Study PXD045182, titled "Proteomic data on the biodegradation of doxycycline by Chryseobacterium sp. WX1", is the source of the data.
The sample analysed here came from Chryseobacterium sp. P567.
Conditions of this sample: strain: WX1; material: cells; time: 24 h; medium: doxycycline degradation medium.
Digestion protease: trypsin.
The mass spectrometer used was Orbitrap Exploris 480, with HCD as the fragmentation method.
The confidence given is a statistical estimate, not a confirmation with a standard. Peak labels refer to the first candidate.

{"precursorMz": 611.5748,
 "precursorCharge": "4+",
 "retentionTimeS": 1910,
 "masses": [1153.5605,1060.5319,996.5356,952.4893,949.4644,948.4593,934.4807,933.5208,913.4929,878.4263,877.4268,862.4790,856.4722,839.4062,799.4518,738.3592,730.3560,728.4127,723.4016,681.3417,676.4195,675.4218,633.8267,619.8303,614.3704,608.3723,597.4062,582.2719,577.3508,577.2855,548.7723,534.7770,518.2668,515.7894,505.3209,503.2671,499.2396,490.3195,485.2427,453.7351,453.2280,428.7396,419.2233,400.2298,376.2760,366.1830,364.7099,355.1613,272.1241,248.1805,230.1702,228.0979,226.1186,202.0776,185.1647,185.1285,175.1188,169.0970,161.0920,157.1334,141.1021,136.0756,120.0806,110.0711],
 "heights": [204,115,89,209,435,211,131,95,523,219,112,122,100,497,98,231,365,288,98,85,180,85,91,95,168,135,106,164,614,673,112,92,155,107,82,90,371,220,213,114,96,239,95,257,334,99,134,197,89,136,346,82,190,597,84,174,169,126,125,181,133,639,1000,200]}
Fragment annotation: 110.0711 [Imm-H], 120.0806 [Imm-F], 226.1186 [int(PAG)], 230.1702 [whole tag], 355.1613 [int(PAGE)], 376.2760 [y1+], 419.2233 [b6++], 490.3195 [y2+], 499.2396 [b7++], 515.7894 [y8++], 548.7723 [b8++], 577.2855 [b9++], 577.3508 [y3+], 608.3723 [b3+], 633.8267 [b10++], 676.4195 [y4+], 723.4016 [b4+], 862.4790 [y6+], 933.5208 [y7+], 1153.5605 [b9+]
Match: (+229.16)-HLQN(+0.98)GGC(+57.02)VGIFPAGEVSNK(+229.16) [very strong]
PTMs: a TMT 6/10/11-plex tag on the N-terminus, deamidation on N4, carbamidomethylation on C7 and a TMT 6/10/11-plex tag on K19; Calculated mass: 2442.2731 Da; Mass error: -1.2 ppm; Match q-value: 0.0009; Order taken from the database: H1-Q3, G14-E15